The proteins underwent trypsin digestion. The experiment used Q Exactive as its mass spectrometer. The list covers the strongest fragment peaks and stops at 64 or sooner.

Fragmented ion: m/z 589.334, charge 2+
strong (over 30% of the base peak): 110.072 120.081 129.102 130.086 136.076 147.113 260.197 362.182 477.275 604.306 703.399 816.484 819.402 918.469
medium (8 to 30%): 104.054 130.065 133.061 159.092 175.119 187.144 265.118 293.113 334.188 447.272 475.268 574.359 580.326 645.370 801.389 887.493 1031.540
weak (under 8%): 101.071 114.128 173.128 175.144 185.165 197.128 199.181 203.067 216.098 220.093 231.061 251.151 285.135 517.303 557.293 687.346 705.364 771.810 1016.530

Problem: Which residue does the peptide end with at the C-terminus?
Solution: The residue is lysine (K).

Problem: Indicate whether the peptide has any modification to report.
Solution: Yes, it carries cyclisation to pyroglutamate on the N-terminus.

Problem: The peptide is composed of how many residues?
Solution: Its length is 10 residues.

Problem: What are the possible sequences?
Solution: (pyro)-QLHLETNVLK
Confidence in the match: very high, 99%

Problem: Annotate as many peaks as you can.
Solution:
mz,ion
147.113,y1
362.182,b3
110.072,imm H
918.469,b8
819.402,b7
129.102,y1-H2O
816.484,y7
477.275,y8++
260.197,y2
703.399,y6
130.086,y1-NH3
604.306,b5
475.268,b4
334.188,a3
801.389,b7-H2O
574.359,y5
447.272,a4
580.326,precursor-H2O++
251.151,int(LH)
101.071,imm Q
197.128,a2
216.098,int(TN)
687.346,b6-H2O
705.364,b6

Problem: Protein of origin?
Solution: A-kinase anchor protein SPHKAP (Sphkap, Q6NSW3), residues 187 to 196.